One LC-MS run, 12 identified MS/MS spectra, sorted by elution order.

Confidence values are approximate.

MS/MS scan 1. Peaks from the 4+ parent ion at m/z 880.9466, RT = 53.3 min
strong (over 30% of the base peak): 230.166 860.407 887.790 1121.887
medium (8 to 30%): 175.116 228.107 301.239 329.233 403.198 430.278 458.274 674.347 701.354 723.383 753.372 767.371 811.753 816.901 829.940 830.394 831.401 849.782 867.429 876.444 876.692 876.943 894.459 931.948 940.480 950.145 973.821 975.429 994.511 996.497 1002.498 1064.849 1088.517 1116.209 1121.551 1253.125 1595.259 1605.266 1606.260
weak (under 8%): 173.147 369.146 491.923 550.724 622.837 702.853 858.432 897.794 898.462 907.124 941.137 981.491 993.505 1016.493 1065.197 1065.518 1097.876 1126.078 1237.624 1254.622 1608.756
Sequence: [TMT6plex]-VENEEGK[TMT6plex]C[Carbamidomethyl]EVTEVNK[TMT6plex]LDGEASINNR
Certainty: 99%
Monoisotopic mass: 3519.8084 Da | Error: -14.5 ppm | Taxon: Mus musculus | Measured neutral mass: 3519.757 Da | Order not shown by the fragments: N3-E4, G6-K7, V13-N14, G18-E19, A20-S21
Peaks accounted for:
mz,ion
860.407,y8
230.166,intact tag
887.790,b17^3+
876.692,precursor-17^4+
975.429,y9
767.371,b9^2+
876.943,precursor-17^4+ M+1
811.753,b15^3+
175.116,y1
931.948,b12^2+
1088.517,y10
674.347,y6
458.274,b2
701.354,b4
894.459,y14^2+
329.233,b1
301.239,a1
1064.849,y24^3+
876.444,precursor-18^4+
867.429,b11^2+
994.511,y16^2+
831.401,b5 M+1
816.901,b10^2+
1002.498,b21^3+
830.394,b5
723.383,y11^2+
829.940,y13^2+
403.198,y3
430.278,a2
622.837,b7^2+
897.794,y20^3+
702.853,b8^2+

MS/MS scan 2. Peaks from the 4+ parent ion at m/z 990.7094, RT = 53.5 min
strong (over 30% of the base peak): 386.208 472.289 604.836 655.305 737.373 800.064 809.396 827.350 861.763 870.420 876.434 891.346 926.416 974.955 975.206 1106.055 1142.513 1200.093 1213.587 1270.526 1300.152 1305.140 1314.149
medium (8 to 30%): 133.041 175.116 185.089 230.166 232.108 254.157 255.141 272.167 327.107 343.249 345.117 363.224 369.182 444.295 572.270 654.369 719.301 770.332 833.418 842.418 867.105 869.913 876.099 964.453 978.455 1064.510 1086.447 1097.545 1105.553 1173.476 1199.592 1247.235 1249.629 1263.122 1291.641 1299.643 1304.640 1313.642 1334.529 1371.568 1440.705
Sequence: [TMT6plex]-LEPRPSVAEVPYRNQEDSEVTPSC[Carbamidomethyl]VGDM[Oxidation]ADNPR
Certainty: 90%
Monoisotopic mass: 3958.8628 Da | Error: -13.7 ppm | Taxon: Mus musculus | Measured neutral mass: 3958.808 Da | Order not shown by the fragments: P3-R4, P5-E9, P11-D17, S18-E19, P22-V25, G26-D27, A29-D30
Peaks accounted for:
mz,ion
472.289,b2
655.305,y6-64
386.208,y3
1270.526,y12-64
827.350,y8-64
1106.055,b17^2+ M+1
737.373,b17^3+
1213.587,b19^2+
809.396,b19^3+
876.434,b21^3+ M+1
891.346,y8
926.416,y9-64
1305.140,b21-17^2+
604.836,b9^2+
1314.149,b21^2+ M+1
654.369,b10^2+
272.167,y2
1173.476,y11-64
1105.553,b17^2+
842.418,b20^3+
1086.447,y10-64
876.099,b21^3+
572.270,y5
343.249,b1
363.224,b4^2+
345.117,int(PSC[Carbamidomethyl])
1263.122,b20^2+
255.141,y2-17
1371.568,y13-64
770.332,y7-64
1304.640,b21-18^2+
133.041,Imm-C(cam)
444.295,a2
175.116,y1
230.166,intact tag
327.107,int(PSC[Carbamidomethyl]-18)
719.301,y6
1334.529,y12
254.157,y2-18
369.182,y3-17
185.089,int(PS)
1313.642,b21^2+

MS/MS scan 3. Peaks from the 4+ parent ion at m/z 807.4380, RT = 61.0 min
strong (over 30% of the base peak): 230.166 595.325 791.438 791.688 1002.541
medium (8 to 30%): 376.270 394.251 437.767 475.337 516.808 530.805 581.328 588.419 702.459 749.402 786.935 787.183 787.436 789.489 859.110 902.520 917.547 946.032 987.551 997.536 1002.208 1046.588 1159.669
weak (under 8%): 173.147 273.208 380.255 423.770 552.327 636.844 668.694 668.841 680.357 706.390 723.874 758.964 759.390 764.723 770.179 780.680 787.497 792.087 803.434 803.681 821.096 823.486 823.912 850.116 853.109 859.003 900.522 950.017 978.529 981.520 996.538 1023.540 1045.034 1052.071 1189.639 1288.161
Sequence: [TMT6plex]-AK[TMT6plex]ESWEM[Oxidation]SSAEK[TMT6plex]LEQSNIVK[TMT6plex]
Certainty: 99%
Monoisotopic mass: 3225.7727 Da | Error: -15.4 ppm | Taxon: Mus musculus | Measured neutral mass: 3225.723 Da | Order not shown by the fragments: A1-E3
Peaks accounted for:
mz,ion
791.688,precursor-64^4+ M+1
791.438,precursor-64^4+
230.166,intact tag
595.325,b6^2+
376.270,y1
475.337,y2
789.489,y5
1046.588,y7
917.547,y6
702.459,y4
394.251,b3^2+
902.520,y12^2+
946.032,y13^2+
437.767,b4^2+
588.419,y3
1159.669,y8
530.805,b5^2+
758.964,y9^2+
1189.639,b6
859.003,y11^2+
900.522,y6-17
668.841,b7^2+
787.497,b3
823.486,y10^2+
273.208,a1

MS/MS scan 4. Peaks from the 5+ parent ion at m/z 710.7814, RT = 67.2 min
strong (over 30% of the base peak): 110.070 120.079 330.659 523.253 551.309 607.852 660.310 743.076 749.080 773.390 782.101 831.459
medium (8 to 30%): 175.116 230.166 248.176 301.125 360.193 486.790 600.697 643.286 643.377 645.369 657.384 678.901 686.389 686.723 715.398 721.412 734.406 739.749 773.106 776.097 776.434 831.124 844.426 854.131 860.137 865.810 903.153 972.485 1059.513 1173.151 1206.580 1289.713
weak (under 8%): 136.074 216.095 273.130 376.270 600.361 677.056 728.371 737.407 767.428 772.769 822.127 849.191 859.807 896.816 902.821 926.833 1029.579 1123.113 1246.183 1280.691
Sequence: [TMT6plex]-EK[TMT6plex]QQELVQK[TMT6plex]EESTVFSQAIHYANR
Certainty: 99%
Monoisotopic mass: 3548.9196 Da | Error: -13.8 ppm | Taxon: Mus musculus | Measured neutral mass: 3548.871 Da | Order not shown by the fragments: E1-Q4, A22-N23
Peaks accounted for:
mz,ion
660.310,y5
523.253,y4
110.070,Imm-H
749.080,b13^3+
120.079,Imm-F
782.101,b14^3+
831.459,b15^3+ M+1
330.659,y5^2+
551.309,b5^2+
607.852,b6^2+
773.390,y6
844.426,y7
230.166,intact tag
715.398,b12^3+
360.193,y3
686.723,b11^3+ M+1
831.124,b15^3+
175.116,y1
657.384,b7^2+
643.377,b10^3+
860.137,b16^3+
1059.513,y9
686.389,b11^3+
486.790,b4^2+
1206.580,y10
903.153,b17^3+ M+1
600.697,b9^3+ M+1
721.412,b8^2+
643.286,y5-17
972.485,y8
301.125,int(HY)
1123.113,b13^2+
216.095,int(SQ)
136.074,Imm-Y
600.361,b9^3+
902.821,b17^3+
273.130,int(HY-28)
1246.183,b15^2+
1280.691,b16-18^2+

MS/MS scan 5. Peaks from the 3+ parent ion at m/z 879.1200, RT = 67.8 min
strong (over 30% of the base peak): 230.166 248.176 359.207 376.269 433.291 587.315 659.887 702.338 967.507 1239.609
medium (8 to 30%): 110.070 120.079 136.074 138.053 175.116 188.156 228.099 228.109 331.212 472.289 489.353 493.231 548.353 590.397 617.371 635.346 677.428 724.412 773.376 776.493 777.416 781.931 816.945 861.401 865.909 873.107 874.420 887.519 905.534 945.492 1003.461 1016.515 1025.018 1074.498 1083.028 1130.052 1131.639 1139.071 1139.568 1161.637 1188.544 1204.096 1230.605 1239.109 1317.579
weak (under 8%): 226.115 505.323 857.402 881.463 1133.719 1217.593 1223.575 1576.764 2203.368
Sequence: [TMT6plex]-ELDDATEANEGLSREVSTLK[TMT6plex]
Certainty: 99%
Monoisotopic mass: 2634.3754 Da | Error: -14.1 ppm | Taxon: Mus musculus | Measured neutral mass: 2634.338 Da | Order not shown by the fragments: G11-R14
Peaks accounted for:
mz,ion
230.166,intact tag
702.338,b4
376.269,y1
359.207,b1
967.507,y16^2+
659.887,y10^2+
587.315,b3
773.376,b5
677.428,y4
1139.568,y19^2+ M+1
1074.498,b8
489.353,y2
816.945,y13^2+
1003.461,b7
776.493,y5
1025.018,y17^2+
874.420,b6
873.107,precursor-18^3+
590.397,y3
472.289,b2
905.534,y6
1131.639,y8-17
1317.579,b10
1188.544,b9
1016.515,y17-17^2+
865.909,b14^2+
331.212,a1
887.519,y6-18
1139.071,y19^2+
724.412,y11^2+
857.402,b14-17^2+
881.463,y14^2+

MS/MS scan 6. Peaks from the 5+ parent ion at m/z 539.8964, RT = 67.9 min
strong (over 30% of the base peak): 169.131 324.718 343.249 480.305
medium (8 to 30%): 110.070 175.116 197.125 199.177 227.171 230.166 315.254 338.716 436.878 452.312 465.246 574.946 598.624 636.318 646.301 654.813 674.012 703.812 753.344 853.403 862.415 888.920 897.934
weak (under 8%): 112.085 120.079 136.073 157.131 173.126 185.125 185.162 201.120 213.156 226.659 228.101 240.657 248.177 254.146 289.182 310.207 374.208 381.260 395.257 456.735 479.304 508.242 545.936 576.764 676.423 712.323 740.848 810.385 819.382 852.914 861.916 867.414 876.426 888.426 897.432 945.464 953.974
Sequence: [TMT6plex]-LHPVILASIVDSYERRNEGAAR
Certainty: 99%
Monoisotopic mass: 2694.4768 Da | Error: -11.6 ppm | Taxon: Mus musculus | Measured neutral mass: 2694.446 Da | Order not shown by the fragments: S12-E14, R15-E18, G19-A21
Peaks accounted for:
mz,ion
480.305,b2
169.131,int(PV-28)
343.249,b1
598.624,y16^3+
436.878,y11^3+
636.318,y17^3+
197.125,int(PV)
338.716,b4^2+
452.312,a2
753.344,y13-17^2+
110.070,Imm-H
654.813,y11^2+
888.920,y16-17^2+
646.301,y11-17^2+
853.403,y15-17^2+
175.116,y1
230.166,intact tag
199.177,int(IL-28)
703.812,y12-17^2+
315.254,a1
897.934,y16^2+ M+1
227.171,int(IL)
862.415,y15^2+ M+1
574.946,y15^3+
674.012,y18^3+
465.246,y8^2+
173.126,int(SI-28)
897.432,y16^2+
953.974,y17^2+
861.916,y15^2+
374.208,y4
157.131,int(LA-28)
240.657,b2^2+
945.464,y17-17^2+
185.125,int(LA)
888.426,y16-18^2+
545.936,y14^3+
185.162,int(VI-28)
712.323,y12^2+
676.423,b4
852.914,y15-18^2+
395.257,b5^2+
289.182,b3^2+
213.156,int(VI)
136.073,Imm-Y
456.735,y8-17^2+
508.242,y13^3+
310.207,int(PVI)
201.120,int(SI)
112.085,Imm-R-17

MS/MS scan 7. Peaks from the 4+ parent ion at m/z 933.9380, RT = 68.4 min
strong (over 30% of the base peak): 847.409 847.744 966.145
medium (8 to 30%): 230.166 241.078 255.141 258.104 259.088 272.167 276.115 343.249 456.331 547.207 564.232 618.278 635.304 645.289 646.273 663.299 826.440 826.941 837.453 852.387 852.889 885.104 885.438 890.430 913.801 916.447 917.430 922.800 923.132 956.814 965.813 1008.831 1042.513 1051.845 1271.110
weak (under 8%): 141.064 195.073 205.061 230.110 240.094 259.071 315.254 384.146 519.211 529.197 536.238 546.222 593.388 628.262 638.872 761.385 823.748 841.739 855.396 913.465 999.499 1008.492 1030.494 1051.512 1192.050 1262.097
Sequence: [TMT6plex]-LIHEDGIIRPYDRQESEGSDLLEQEM[Oxidation]GTQE
Certainty: 90%
Monoisotopic mass: 3731.7788 Da | Error: -15.0 ppm | Taxon: Mus musculus | Measured neutral mass: 3731.723 Da | Order not shown by the fragments: E4-D5, G6-R9, P10-D12, R13-D20, M26-T28, Q29-E30
Peaks accounted for:
mz,ion
847.744,b20^3+ M+1
847.409,b20^3+
885.438,b21^3+ M+1
258.104,y2-18
923.132,b22^3+ M+1
837.453,b5
259.088,y2-17
826.941,b12^2+ M+1
343.249,b1
826.440,b12^2+
885.104,b21^3+
456.331,b2
965.813,b23^3+
230.166,intact tag
922.800,b22^3+
276.115,y2
638.872,b9^2+
1262.097,b20-17^2+
1008.492,b24^3+
1051.512,b25^3+
315.254,a1
593.388,b3

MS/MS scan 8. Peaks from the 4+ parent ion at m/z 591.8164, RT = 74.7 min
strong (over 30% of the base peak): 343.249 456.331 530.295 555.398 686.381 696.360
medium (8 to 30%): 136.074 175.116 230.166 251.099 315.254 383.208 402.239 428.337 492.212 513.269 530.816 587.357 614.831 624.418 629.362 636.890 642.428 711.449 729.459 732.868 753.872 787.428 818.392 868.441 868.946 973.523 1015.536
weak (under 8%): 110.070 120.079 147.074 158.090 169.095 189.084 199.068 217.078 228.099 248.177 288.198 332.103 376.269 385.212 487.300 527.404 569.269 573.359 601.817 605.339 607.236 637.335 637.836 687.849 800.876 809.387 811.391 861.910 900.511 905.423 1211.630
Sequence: [TMT6plex]-LLVSSEDYGRDLTGVQNLR
Certainty: 99%
Monoisotopic mass: 2363.2648 Da | Error: -11.9 ppm | Taxon: Mus musculus | Measured neutral mass: 2363.236 Da | Order not shown by the fragments: G9-R10
Peaks accounted for:
mz,ion
456.331,b2
696.360,y12^2+
555.398,b3
530.295,y4
343.249,b1
686.381,y6
175.116,y1
136.074,Imm-Y
624.418,b4-18
753.872,y13^2+
642.428,b4
732.868,b11^2+
230.166,intact tag
614.831,y11^2+
787.428,y7
315.254,a1
402.239,y3
711.449,b5-18
818.392,y14^2+
973.523,b7
729.459,b5
492.212,int(DYGR)
868.946,b14^2+ M+1
513.269,y4-17
428.337,a2
868.441,b14^2+
629.362,y5
1015.536,y9
900.511,y8
861.910,y15^2+
809.387,y14-18^2+
905.423,y16^2+
288.198,y2
1211.630,y11-17
189.084,int(SE-28)
527.404,a3
158.090,y1-17
385.212,y3-17
332.103,int(SED)
687.849,y12-17^2+
217.078,int(SE)
199.068,int(SE-18)

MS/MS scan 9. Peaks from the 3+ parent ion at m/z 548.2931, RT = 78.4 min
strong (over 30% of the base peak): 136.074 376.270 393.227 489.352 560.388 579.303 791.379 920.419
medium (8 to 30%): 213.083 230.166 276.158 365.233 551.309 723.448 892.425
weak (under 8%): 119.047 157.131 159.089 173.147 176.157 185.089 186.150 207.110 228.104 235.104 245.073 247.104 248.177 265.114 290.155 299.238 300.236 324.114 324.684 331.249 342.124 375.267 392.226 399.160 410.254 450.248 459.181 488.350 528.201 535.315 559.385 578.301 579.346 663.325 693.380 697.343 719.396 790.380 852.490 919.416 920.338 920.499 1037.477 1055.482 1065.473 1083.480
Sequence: [TMT6plex]-YWPDEYALK[TMT6plex]
Certainty: 99%
Monoisotopic mass: 1641.8808 Da | Error: -14.2 ppm | Taxon: Mus musculus | Measured neutral mass: 1641.857 Da | Order not shown by the fragments: P3-D4
Peaks accounted for:
mz,ion
136.074,Imm-Y
579.303,b2
489.352,y2
376.270,y1
791.379,b4
560.388,y3
920.419,b5
393.227,b1
230.166,intact tag
892.425,a5
551.309,a2
213.083,int(PD)
723.448,y4
365.233,a1
342.124,int(PDE)
207.110,int(YA-28)
1083.480,b6
1055.482,a6
324.114,int(PDE-18)
235.104,int(YA)
185.089,int(PD-28)
852.490,y5
159.089,Imm-W
528.201,int(WPDE)
245.073,int(DE)
1065.473,b6-18
399.160,int(WPD)

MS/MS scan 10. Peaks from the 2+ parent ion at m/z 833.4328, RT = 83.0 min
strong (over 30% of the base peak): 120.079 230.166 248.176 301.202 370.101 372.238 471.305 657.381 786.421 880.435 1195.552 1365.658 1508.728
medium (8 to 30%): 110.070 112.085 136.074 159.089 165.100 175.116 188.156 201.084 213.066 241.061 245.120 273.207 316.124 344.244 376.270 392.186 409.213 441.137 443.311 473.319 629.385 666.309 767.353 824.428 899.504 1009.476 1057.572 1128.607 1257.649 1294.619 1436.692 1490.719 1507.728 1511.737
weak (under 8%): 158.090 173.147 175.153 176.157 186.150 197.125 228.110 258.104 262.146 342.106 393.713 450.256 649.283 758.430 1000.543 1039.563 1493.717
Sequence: [TMT6plex]-AAVWEITGAEFSR
Certainty: 99%
Monoisotopic mass: 1664.8725 Da | Error: -12.9 ppm | Taxon: Mus musculus | Measured neutral mass: 1664.851 Da | Order not shown by the fragments: none
Peaks accounted for:
mz,ion
230.166,intact tag
372.238,b2
786.421,b5
471.305,b3
1195.552,y10
301.202,b1
120.079,Imm-F
880.435,y8
1365.658,y12
657.381,b4
409.213,y3
175.116,y1
1294.619,y11
273.207,a1
1009.476,y9
899.504,b6
767.353,y7
344.244,a2
245.120,y2-17
666.309,y6
1257.649,b10
443.311,a3
316.124,int(WE)
159.089,Imm-W
629.385,a4
112.085,Imm-R-17
1057.572,b8
392.186,y3-17
201.084,int(AE)
824.428,precursor-18^2+
1128.607,b9
262.146,y2
758.430,a5
1039.563,b8-18
1000.543,b7
158.090,y1-17
258.104,int(GAE)
649.283,y6-17

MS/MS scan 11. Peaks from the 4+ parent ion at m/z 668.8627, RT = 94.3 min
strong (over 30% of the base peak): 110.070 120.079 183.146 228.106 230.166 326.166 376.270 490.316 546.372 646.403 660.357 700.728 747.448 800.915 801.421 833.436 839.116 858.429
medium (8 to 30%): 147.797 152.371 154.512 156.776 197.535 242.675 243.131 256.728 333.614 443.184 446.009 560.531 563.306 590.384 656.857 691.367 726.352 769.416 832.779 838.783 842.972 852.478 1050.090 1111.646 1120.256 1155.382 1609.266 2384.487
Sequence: [TMT6plex]-LFVGTPIDGK[TMT6plex]SEYFPTLSSR
Certainty: 90%
Monoisotopic mass: 2671.4627 Da | Error: -15.3 ppm | Taxon: Mus musculus | Measured neutral mass: 2671.422 Da | Order not shown by the fragments: L1-F2, V3-G4, P6-I7, G9-F14, T16-R20
Peaks accounted for:
mz,ion
230.166,intact tag
646.403,b4
747.448,b5
660.357,y6
858.429,y13^2+
120.079,Imm-F
490.316,b2
801.421,y12^2+ M+1
326.166,int(PID)
800.915,y12^2+
563.306,y5
842.972,b12-18^2+

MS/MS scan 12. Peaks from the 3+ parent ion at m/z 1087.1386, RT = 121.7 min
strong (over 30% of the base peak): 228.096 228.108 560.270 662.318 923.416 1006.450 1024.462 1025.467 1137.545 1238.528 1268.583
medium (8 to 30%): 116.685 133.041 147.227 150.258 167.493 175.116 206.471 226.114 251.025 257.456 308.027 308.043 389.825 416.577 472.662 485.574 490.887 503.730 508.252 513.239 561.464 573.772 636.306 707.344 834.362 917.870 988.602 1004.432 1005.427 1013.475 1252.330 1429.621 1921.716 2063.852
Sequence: [TMT6plex]-YDQATDTIMC[Carbamidomethyl]VTESIFSSM[Oxidation]GDAGEMVR
Certainty: 90%
Monoisotopic mass: 3258.4392 Da | Error: -13.9 ppm | Taxon: Mus musculus | Measured neutral mass: 3258.394 Da | Order not shown by the fragments: Y1-D2, T5-D6, C10-M19, G20-D21, A22-V26
Peaks accounted for:
mz,ion
1006.450,b7-18
923.416,b6
1238.528,y12-64
1137.545,b8
662.318,y6
1025.467,b7 M+1
1024.462,b7
1268.583,b9
707.344,b4
834.362,y8
133.041,Imm-C(cam)
1005.427,y10-64 M+1
1004.432,y10-64
508.252,b2
636.306,b3
175.116,y1

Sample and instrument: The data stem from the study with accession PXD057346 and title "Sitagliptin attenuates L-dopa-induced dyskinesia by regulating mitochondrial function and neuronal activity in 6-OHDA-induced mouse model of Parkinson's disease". The specimen is from Mus musculus. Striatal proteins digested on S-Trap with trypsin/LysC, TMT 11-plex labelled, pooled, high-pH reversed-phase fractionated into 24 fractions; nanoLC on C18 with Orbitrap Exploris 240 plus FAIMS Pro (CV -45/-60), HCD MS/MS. Sample details: run type: fraction series; material: striatum; mixed conditions: vehicle + L-dopa and sitagliptin + L-dopa; fraction: fraction 03. enzyme=trypsin. Mass spectrometer: Orbitrap Exploris 240. Fragmentation method: HCD.